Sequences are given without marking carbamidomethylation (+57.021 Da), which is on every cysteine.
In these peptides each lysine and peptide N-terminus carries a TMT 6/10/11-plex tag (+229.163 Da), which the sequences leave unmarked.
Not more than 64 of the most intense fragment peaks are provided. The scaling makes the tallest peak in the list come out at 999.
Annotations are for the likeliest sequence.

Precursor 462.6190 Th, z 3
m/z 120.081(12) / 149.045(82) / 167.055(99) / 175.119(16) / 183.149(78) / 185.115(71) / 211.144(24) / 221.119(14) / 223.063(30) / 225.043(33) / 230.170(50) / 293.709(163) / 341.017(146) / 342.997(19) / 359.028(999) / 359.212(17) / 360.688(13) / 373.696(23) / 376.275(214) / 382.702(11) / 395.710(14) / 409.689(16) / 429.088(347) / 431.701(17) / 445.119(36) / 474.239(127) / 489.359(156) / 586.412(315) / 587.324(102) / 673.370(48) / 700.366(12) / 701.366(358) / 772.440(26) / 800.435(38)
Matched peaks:
mz,ion
230.17,cleaved tag
293.71,y3²⁺
359.21,b1
376.28,y1
474.24,b2
489.36,y2
586.41,y3
587.32,b3
673.37,a4
701.37,b4
772.44,a5
800.44,b5
Top hit: EDLNVPLK, 0.99
PTMs: only the fixed ones; Monoisotopic mass: 1384.8332 Da; Precursor mass error: +1.4 ppm; Share of listed intensity explained: 43%; Protein match: Phosphoglycerate kinase (pgk, A0A6P1ZLI5); Position in protein: 20-27; Neutral mass: 1384.835 Da

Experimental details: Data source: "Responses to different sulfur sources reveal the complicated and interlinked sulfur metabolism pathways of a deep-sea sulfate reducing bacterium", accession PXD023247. The sample analysed here came from Oceanidesulfovibrio marinus. Recorded for this sample: run type: fraction series; strain: CS1; material: cells. Digestion of the proteins employed trypsin. Instrument used: Q Exactive Plus. Fragmentation used: HCD.